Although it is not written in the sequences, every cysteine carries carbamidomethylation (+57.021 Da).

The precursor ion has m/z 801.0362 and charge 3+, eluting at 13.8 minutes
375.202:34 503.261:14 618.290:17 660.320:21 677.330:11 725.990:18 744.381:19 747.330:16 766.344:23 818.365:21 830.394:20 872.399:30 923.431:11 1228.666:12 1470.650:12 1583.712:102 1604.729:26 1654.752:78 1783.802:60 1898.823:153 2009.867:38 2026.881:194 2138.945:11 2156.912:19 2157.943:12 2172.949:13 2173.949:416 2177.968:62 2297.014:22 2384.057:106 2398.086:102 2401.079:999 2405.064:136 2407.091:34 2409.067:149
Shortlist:
1) NLFQDEAPNQDKEPDPEEASK (fairly confident, 90%)
Modified residues: none
Molecular formula: C101H153N27O41
Calculated mass: 2400.0717 Da
Explained intensity: 73%
Measured neutral mass: 2400.087 Da
Residues whose order the peaks leave open: N1-L2, P8-E13, P14-D15, P16-K21
Explained peaks:
m/z 660.320: y6
m/z 872.399: y8 +PD
m/z 1583.712: y14
m/z 1654.752: y15 +A
m/z 1783.802: y16 +E
m/z 1898.823: y17 +D
m/z 2026.881: y18 +Q
m/z 2173.949: y19 +F
m/z 375.202: b3 +NLF
m/z 503.261: b4 +Q
m/z 618.290: b5 +D
m/z 747.330: b6 +E
m/z 818.365: b7 +A
m/z 2009.867: y18-NH3
m/z 2156.912: y19-NH3
m/z 2401.079: precursor

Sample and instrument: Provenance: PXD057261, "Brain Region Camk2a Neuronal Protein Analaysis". organism=Mus musculus. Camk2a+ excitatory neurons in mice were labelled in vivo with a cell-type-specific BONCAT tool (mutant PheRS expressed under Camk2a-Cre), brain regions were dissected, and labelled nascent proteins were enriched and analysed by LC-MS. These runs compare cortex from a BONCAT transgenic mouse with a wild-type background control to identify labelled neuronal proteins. The sample: extract: BONCAT-labelled protein enrichment (DBCO beads). The enzyme used for digestion was trypsin. The experiment used timsTOF Pro as its mass spectrometer.